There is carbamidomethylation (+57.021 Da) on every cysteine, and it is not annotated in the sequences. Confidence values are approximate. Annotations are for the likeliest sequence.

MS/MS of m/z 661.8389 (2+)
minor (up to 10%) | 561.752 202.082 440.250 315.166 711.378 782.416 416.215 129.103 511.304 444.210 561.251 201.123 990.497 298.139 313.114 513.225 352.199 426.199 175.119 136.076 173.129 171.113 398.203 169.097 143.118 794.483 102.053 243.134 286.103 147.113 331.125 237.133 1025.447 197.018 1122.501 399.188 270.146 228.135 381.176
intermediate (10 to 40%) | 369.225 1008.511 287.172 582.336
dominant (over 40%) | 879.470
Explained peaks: 175.119 -> y1 +R, 369.225 -> y3 +PP, 511.304 -> y5 +AA, 582.336 -> y6 +A, 711.378 -> y7 +E, 782.416 -> y8 +A, 879.470 -> y9 +P, 1008.511 -> y10 +E, 202.082 -> b3 +SGG, 315.166 -> b4 +L, 444.210 -> b5 +E, 352.199 -> y3-NH3, 990.497 -> y10-H2O, 426.199 -> b5-H2O, 287.172 -> a4, 416.215 -> a5, 143.118 -> internal GL-CO, 169.097 -> internal PA, 171.113 -> internal GL, 228.135 -> internal GGL, 243.134 -> internal LE, 298.139 -> internal EPA
Best candidate: SGGLEPAEAAAPPR (prob. 0.99)
Formula: C56H91N17O20; Monoisotopic mass: 1321.6626 Da; Precursor mass error: +0.5 ppm; Source protein: Altered inheritance of mitochondria protein 21 (SMACR_03393, A0A8S8ZTY2); Position in protein: 724-737; Species: Sordaria macrospora; Measured neutral mass: 1321.663 Da; Order taken from the database: S1-G3

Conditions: Species of origin: Sordaria macrospora. Experimental condition: strain: R19027 (wild type); genotype: wild type; genome: PRJNA391581; material: mycelium; time: 7 days; medium: BMM liquid medium; method: trypsin digestion, pH 8. For digestion, trypsin was used.